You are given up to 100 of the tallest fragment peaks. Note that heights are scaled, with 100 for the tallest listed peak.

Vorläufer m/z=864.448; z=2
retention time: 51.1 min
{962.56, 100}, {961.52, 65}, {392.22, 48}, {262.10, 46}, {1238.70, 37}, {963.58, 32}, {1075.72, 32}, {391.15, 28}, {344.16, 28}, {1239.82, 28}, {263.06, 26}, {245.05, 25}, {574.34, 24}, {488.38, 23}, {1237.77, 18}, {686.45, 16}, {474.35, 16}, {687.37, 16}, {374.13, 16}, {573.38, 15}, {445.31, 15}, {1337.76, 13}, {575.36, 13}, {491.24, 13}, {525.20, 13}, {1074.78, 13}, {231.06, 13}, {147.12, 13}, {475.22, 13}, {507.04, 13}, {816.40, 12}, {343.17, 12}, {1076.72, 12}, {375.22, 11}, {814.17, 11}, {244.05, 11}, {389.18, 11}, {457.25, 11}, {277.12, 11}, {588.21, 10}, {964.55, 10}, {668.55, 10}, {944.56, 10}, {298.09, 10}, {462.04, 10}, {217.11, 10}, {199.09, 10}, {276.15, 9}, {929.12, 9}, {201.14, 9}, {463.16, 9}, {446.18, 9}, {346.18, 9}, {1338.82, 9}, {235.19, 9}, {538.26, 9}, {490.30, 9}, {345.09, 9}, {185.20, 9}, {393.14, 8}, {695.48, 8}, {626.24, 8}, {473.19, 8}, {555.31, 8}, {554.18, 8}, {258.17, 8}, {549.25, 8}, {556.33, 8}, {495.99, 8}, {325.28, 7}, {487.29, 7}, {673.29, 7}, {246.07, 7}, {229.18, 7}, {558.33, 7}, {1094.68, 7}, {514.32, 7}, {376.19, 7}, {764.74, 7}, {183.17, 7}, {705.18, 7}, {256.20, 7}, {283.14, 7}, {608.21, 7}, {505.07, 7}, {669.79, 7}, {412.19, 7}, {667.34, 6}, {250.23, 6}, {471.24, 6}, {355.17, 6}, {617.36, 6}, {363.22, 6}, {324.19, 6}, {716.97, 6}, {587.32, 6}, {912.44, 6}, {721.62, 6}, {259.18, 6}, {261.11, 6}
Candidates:
1. FNEVYLPTFQ[Deamidated]VIEK: 98%
Mods: deamidation on Q10
Formula: C83H122N16O24
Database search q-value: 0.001
Organism: Ruminiclostridium cellulolyticum
Identified fragments:
y1	147.12
b2-H2O	244.05
b2-NH3	245.05
y2-H2O	258.17
b2	262.10
y2	276.15
a3	363.22
b3-NH3	374.13
y3	389.18
b3	391.15
y4-NH3	471.24
b4-NH3	473.19
y4	488.38
b4	490.30
y5	617.36
y8-H2O	944.56
y8	962.56
y8 13C	963.58
y9	1075.72
y9 13C	1076.72
b9-NH3	1094.68
y10	1238.70
y10 13C	1239.82
y11	1337.76
y11 13C	1338.82

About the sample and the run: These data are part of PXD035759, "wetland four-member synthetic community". Sample conditions: organism: Ruminiclostridium cellulolyticum + Desulfovibrio vulgaris + Methanospirillum hungatei + Methanosaeta concilii; strain: H10 + Hildenborough + JF-1 + GP6; material: cells (quad-culture cell pellet); medium: modified VM medium with 10 g/L cellulose. The digest was prepared with trypsin. Acquired on LTQ Orbitrap Elite with HCD. Fragment m/z values are accurate only to about 0.5.